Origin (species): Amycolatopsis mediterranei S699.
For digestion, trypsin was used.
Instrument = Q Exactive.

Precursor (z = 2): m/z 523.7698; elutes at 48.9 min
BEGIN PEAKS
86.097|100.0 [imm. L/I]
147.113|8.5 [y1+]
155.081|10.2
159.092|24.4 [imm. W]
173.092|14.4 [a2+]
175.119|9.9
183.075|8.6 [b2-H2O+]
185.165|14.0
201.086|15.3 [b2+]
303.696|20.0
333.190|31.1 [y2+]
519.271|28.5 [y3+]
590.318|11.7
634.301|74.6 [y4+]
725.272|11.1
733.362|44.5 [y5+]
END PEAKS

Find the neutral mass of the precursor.
1045.525 Da, calculated as (m/z − 1.00728) × 2.

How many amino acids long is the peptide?
8 residues long.

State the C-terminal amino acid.
Lysine, written K.

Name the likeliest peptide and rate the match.
EALVDWWK
Match confidence: firm, 99%

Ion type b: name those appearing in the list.
b2.

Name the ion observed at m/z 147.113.
The peak at m/z 147.113 is the ion y1+, which here means the last residue (K), charge 1+.